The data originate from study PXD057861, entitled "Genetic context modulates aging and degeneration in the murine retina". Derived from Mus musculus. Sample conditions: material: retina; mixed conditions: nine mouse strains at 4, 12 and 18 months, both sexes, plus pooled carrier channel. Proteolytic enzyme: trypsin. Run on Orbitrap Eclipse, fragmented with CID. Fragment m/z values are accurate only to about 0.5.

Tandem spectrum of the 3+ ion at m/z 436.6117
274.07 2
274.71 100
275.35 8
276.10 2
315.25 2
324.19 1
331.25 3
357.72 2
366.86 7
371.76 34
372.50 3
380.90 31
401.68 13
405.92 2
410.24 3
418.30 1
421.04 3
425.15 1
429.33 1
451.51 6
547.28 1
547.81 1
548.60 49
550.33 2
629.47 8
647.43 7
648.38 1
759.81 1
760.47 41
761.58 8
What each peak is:
451.51,y1
548.60,y2
647.43,y3
331.25,b4++
629.47,y3-H2O
371.76,b5-H2O++
274.71,y2++ or b3++
380.90,y4++ or b5++
760.47,y4 or b5
648.38,y3 M+1
Sequence: (tmtpro)-EGGLVPK(tmtpro) (confidence 0.80); alternatively (tmtpro)-SAPSIPK(tmtpro) (confidence 0.10)
Measured neutral mass: 1306.813 Da